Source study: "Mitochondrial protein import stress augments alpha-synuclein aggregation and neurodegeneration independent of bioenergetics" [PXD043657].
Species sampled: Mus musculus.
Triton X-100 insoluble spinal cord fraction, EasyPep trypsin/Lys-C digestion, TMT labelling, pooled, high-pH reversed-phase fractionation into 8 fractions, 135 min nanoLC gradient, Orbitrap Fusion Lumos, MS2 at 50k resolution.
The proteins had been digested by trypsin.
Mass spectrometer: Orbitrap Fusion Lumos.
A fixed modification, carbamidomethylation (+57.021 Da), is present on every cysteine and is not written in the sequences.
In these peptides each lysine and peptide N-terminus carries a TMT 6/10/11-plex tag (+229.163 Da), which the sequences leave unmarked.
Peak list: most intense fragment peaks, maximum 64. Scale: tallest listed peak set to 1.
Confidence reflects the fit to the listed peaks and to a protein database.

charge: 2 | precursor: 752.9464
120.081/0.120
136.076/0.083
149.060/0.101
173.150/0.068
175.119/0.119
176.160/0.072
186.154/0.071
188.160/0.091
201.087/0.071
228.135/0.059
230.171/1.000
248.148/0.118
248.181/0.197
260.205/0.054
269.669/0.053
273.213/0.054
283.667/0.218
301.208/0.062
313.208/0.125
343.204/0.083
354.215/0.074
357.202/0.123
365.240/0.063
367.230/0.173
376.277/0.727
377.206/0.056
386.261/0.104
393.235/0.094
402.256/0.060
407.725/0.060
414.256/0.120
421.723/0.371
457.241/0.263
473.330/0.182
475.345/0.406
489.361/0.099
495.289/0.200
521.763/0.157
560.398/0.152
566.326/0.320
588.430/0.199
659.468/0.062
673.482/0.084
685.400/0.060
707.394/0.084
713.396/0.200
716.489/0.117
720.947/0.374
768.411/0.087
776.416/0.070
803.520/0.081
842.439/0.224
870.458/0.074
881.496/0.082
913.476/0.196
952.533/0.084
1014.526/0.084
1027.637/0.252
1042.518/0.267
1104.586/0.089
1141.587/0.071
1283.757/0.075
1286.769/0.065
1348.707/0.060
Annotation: 230.171 = intact tag, 376.277 = y1, 377.206 = b1, 414.256 = b2-CH4SO, 489.361 = y2, 560.398 = y3, 673.482 = y4, 720.947 = parent-CH4SO++, 768.411 = b5-CH4SO, 881.496 = b6-CH4SO, 952.533 = b7-CH4SO, 1027.637 = y7
Candidate: M[Oxidation]TPEQLAIK
Confidence in the match: very likely, 90%
Matched intensity: 32%
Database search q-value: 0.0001
Protein: 26S proteasome non-ATPase regulatory subunit 14 (Psmd14, O35593)
Residues: 265-273
Species: Mus musculus